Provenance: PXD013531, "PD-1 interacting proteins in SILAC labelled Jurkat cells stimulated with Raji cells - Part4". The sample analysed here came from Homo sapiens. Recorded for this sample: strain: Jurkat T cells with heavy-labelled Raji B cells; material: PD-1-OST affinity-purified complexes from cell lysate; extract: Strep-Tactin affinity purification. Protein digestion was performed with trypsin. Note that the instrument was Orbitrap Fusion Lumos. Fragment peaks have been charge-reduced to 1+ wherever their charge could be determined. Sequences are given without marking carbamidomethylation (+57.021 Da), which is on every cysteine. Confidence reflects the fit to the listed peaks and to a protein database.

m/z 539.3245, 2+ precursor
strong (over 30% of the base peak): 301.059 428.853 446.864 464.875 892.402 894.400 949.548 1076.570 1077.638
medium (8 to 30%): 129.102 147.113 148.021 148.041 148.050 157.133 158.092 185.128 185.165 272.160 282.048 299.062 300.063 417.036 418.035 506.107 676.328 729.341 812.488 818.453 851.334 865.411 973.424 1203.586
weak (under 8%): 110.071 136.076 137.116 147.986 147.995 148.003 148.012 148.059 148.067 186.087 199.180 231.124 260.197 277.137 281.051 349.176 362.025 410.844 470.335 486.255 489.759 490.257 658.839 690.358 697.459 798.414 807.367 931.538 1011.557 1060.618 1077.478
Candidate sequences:
* KHDLNPLIK [very strong]
Elemental formula: C49H84N14O13 | Explained intensity: 24% | Bond coverage: 6 of 8 | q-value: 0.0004 | Source protein: Cation-independent mannose-6-phosphate receptor (IGF2R, P11717) | Observed mass: 1076.634 Da | Residues the ladder does not order: L4-N5, P6-L7
Fragment assignments: imm H 110.071; y1-H2O 129.102; y1 147.113; y2 260.197; y4 470.335; y6 697.459; y7 812.488; b7 818.453; b8 931.538; y8 949.548; p 1077.638